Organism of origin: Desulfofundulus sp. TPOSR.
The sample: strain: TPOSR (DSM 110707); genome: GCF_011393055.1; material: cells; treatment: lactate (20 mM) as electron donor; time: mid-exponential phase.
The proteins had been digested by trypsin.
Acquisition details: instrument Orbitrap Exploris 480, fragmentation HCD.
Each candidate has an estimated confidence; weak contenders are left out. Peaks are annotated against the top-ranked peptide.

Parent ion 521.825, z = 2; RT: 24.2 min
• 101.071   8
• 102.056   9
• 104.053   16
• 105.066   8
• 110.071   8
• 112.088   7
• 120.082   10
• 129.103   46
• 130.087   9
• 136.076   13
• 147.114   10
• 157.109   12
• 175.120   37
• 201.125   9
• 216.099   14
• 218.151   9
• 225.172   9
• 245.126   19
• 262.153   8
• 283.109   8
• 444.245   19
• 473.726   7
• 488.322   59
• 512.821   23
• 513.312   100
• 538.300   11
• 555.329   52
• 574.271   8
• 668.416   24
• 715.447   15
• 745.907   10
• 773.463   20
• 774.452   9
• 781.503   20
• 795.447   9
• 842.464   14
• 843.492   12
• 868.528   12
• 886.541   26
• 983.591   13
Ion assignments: {"y1 +R": 175.120, "y2 +S": 262.153, "y4 +LI": 488.322, "y7 +LGD": 773.463, "y8 +I": 886.541, "b5": 555.329, "b6 +L": 668.416, "b7 +I": 781.503, "b8 +S": 868.528, "y1-H2O": 157.109, "y2-NH3": 245.126, "b5-NH3": 538.300, "precursor-H2O²⁺": 512.821, "precursor-NH3²⁺": 513.312, "internal-IS": 201.125, "immonium R-NH3": 112.088}
Candidate: RILGDLISR (almost certain)
Modified residues: none | Bonds covered: 6 of 8 | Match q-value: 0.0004 | Protein: Type II toxin-antitoxin system prevent-host-death family antitoxin (GFC01_16095, A0A6N7IV27) | Residues: 12-20 | Precursor neutral mass: 1041.635 Da